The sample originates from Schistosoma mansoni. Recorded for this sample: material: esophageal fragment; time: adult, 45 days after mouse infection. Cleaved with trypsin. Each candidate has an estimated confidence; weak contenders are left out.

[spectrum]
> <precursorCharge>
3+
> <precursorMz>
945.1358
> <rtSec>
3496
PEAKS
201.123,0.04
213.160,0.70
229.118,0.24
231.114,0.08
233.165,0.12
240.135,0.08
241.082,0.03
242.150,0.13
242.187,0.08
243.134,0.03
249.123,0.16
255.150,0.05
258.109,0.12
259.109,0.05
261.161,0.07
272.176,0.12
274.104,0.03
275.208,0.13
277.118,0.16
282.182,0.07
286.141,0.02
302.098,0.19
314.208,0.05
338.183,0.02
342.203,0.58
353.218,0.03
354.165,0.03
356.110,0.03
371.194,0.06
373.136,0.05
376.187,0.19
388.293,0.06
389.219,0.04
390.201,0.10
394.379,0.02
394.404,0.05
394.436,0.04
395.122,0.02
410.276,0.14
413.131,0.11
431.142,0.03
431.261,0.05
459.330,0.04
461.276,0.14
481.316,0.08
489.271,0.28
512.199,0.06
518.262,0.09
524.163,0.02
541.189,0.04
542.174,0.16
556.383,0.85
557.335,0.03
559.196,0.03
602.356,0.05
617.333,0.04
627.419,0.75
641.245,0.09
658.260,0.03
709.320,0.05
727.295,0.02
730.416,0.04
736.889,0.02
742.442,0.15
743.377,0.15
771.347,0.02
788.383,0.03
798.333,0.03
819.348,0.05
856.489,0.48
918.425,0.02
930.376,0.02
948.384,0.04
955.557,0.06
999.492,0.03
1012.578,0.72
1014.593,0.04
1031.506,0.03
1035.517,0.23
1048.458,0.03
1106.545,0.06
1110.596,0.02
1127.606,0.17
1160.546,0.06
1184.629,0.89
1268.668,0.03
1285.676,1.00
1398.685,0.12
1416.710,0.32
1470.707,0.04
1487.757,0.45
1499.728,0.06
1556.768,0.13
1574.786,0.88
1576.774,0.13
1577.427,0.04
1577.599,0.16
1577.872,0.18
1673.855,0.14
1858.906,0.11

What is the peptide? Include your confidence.
  IVEFLQEDGEVSAMTGDGVNDAPALKK (prob. 0.99)

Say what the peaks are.
m/z 1285.68: y13
m/z 1184.63: y12
m/z 1574.79: y16
m/z 556.38: y5
m/z 627.42: y6
m/z 1012.58: y10
m/z 213.16: b2
m/z 342.20: b3
m/z 856.49: y8
m/z 1487.76: y15
m/z 1416.71: y14
m/z 489.27: b4
m/z 229.12: internal VE
m/z 376.19: internal VEF
m/z 302.10: internal EDG
m/z 1127.61: y11
m/z 249.12: internal EF-CO
m/z 277.12: internal EF
m/z 742.44: y7
m/z 461.28: a4
m/z 410.28: internal PALK
m/z 1673.86: y17
m/z 275.21: y2
m/z 1556.77: y16-H2O
m/z 242.15: internal LQ
m/z 258.11: internal QE
m/z 233.17: internal FL-CO
m/z 390.20: internal EFL
m/z 518.26: internal EFLQ
m/z 242.19: internal LK
m/z 240.14: internal APA
m/z 261.16: internal FL
m/z 282.18: internal PAL
m/z 388.29: y3
m/z 1160.55: b10
m/z 955.56: y9
m/z 371.19: internal LQE
m/z 602.36: b5
m/z 259.11: internal EF-H2O
m/z 373.14: internal QED
m/z 201.12: internal VE-CO
m/z 389.22: internal FLQ
m/z 459.33: y4
m/z 730.42: b6
m/z 1031.51: b9
m/z 431.14: internal EDGE
m/z 274.10: internal TGD
m/z 353.22: internal APAL
m/z 286.14: internal GEV

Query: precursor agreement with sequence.
Referenced to the computed m/z of 945.1357, the error is +0.2 ppm.

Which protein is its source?
Calcium-transporting ATPase (A0A5K4EN06), residues 696 to 722; the same sequence is also encoded elsewhere (other genes: 2).